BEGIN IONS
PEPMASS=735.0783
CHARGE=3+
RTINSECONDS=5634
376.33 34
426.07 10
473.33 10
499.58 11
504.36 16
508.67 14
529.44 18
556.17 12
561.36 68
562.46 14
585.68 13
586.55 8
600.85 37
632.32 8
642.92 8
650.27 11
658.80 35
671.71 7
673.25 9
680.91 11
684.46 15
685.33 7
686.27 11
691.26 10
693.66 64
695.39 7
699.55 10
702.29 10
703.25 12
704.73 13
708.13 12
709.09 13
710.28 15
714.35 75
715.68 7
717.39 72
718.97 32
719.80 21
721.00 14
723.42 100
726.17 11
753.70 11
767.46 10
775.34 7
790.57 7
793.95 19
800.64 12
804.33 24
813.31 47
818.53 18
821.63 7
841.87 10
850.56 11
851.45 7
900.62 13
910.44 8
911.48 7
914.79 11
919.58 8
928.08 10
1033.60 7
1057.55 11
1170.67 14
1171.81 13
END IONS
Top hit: [TMT6plex]-GYISPYFINTSK[Acetyl]GQK[TMT6plex], probability 99%
Molecular formula: C97[13C]8H161N21[15N]2O28 | Intensity explained: 29% | Backbone bonds with an ion: 8 of 14 | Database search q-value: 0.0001 | From protein: 60 kDa heat shock protein, mitochondrial (HSPD1, P10809) | Organism: Homo sapiens | Measured neutral mass: 2202.213 Da | Order taken from the database: G1-Y6, S11-K12
Labelled peaks:
m/z 376.33: y(1) +K[TMT6plex]
m/z 504.36: y(2) +Q
m/z 561.36: y(3) +G
m/z 818.53: y(5) +SK[Acetyl]
m/z 919.58: y(6) +T
m/z 1033.60: y(7) +N
m/z 910.44: b(6)
m/z 1057.55: b(7) +F
m/z 529.44: b(7)^2+
m/z 1170.67: b(8) +I
m/z 642.92: b(9)^2+ +N
m/z 693.66: b(10)^2+ +T
m/z 850.56: b(13)^2+ +SK[Acetyl]G
m/z 914.79: b(14)^2+ +Q
m/z 632.32: b(4)-18
m/z 684.46: b(10)-18^2+
m/z 585.68: y(13)^3+ or b(8)^2+
m/z 562.46: y(3) isotope

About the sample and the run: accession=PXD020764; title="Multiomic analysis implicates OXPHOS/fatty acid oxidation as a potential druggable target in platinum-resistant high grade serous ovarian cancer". Species sampled: Homo sapiens. Sample conditions: material: cells; health: high grade serous ovarian cancer; extract: acetyl-lysine peptide enrichment (acetylome); multiplexed conditions: cell line pairs (platinum-sensitive and resistant), carboplatin 8 h, 24 h or vehicle, plus bridge channel. For digestion, trypsin was used. Spectra were acquired by CID fragmentation; the instrument was Orbitrap Fusion. Fragment m/z values are accurate only to about 0.5.